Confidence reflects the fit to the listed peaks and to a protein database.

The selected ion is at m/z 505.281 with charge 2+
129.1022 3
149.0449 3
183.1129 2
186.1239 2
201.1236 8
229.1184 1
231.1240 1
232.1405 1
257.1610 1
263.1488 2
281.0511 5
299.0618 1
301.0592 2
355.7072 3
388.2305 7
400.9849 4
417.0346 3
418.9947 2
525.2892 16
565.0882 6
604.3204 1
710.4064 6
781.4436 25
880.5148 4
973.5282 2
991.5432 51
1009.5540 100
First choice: EVAGKHGVGR
Certainty: 0.99
Modifications: none; Calculated mass: 1008.5465 Da; Cleavages seen: 6 of 9; Precursor neutral mass: 1008.547 Da; Order not fixed by the main ion series: G4-K5, G7-V8, G9-R10
Fragment ions: a2 at 201.1236 | b2 at 229.1184 | y2 at 232.1405 | internal AGK at 257.1610 | y5(2+) at 263.1488 | y7(2+) at 355.7072 | y4 at 388.2305 | y5 at 525.2892 | b6-H2O at 604.3204 | y7 at 710.4064 | y8 at 781.4436 | y9 at 880.5148 | precursor at 1009.5540

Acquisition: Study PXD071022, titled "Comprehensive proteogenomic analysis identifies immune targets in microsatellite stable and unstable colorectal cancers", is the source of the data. The material is from Homo sapiens. Experimental condition: material: primary tumor tissue (colon); clinical group: colorectal adenocarcinoma; extract: HLA class I peptides (W6/32 immunoprecipitation). Undigested sample; no protease applied. The spectra were recorded on Orbitrap Ascend.